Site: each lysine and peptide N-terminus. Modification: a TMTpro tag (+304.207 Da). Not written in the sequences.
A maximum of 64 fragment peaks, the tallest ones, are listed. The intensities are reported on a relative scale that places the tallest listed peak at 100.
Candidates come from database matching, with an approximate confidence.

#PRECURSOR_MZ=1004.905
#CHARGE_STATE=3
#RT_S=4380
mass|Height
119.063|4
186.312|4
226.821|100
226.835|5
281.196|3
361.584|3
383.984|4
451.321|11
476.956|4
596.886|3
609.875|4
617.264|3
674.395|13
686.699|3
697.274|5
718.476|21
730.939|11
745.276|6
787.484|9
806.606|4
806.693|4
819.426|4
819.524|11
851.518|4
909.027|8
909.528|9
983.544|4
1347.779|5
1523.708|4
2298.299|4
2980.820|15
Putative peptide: GNKPNVELIQDM[+15.9949]MVTPAVK
Certainty: 50%
Competing matches: GNKPNVELIQDMM[+15.9949]VTPAVK, probability 45%
Neutral mass: 3011.693 Da
Explained peaks (top candidate):
451.321: y1
609.875: b6^2
674.395: b7^2
718.476: y4
730.939: b8^2
787.484: b9^2
819.524: y5
851.518: b10^2
909.027: b11^2
909.528: b11^2 iso1
1347.779: b7

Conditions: Taxon: Bdellovibrio bacteriovorus HD100. Recorded for this sample: strain: HD100 and K-12 MG1655; material: cell pellet; genotype: wild type; medium: Ca/HEPES buffer. Protein digestion was performed with trypsin. The peptides were measured on Orbitrap Fusion Lumos.